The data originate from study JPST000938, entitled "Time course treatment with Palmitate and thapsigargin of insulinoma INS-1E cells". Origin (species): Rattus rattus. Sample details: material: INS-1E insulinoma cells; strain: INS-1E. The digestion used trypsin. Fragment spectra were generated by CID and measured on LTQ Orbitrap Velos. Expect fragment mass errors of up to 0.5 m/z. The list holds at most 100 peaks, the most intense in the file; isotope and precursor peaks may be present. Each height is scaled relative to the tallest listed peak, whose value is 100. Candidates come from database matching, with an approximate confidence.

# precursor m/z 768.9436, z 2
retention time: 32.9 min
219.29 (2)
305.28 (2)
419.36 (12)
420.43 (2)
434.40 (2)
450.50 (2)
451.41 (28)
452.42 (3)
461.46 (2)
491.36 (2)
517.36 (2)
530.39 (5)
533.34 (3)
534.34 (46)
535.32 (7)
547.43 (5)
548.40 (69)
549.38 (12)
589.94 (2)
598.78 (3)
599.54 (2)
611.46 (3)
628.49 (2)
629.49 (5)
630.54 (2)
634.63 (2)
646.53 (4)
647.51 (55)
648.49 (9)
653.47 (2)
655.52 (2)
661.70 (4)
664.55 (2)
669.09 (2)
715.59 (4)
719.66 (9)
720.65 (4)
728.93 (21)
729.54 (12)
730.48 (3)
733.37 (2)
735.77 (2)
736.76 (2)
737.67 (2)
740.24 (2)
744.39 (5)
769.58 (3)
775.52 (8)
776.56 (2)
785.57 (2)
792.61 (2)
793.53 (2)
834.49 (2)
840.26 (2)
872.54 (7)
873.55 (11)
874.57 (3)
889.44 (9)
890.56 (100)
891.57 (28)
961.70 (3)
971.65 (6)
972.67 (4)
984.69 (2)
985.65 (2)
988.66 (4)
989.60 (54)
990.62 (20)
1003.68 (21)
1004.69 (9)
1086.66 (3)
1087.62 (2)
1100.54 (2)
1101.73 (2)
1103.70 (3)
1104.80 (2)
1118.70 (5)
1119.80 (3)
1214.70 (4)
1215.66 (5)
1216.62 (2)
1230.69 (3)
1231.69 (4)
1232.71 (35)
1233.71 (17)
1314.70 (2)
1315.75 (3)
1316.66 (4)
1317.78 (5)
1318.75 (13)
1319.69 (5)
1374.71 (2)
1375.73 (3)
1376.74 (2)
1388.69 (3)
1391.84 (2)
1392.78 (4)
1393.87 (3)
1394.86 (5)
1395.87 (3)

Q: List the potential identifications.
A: (+304.21)-NDLQDVPK(+304.21), secure

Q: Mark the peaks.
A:
419.36  b_1+
420.43  b_1+ 13C
434.40  y_1-NH3+
451.41  y_1+
452.42  y_1+ 13C
517.36  b_2-NH3+
530.39  y_2-H2O+
534.34  b_2+
535.32  b_2+ 13C
548.40  y_2+
549.38  y_2+ 13C
647.51  y_3+
648.49  y_3+ 13C
775.52  b_4+
776.56  b_4+ 13C
873.55  b_5-NH3+ or y_5-NH3+
890.56  y_5+
891.57  y_5+ 13C
971.65  b_6-H2O+
985.65  y_6-H2O+
989.60  b_6+
990.62  b_6+ 13C
1003.68  y_6+
1004.69  y_6+ 13C
1086.66  b_7+
1087.62  b_7+ 13C
1118.70  y_7+
1119.80  y_7+ 13C

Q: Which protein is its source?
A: Spartin (Spart, E9PT90, Rattus norvegicus), residues 113 to 120 (shared; other genes: 1).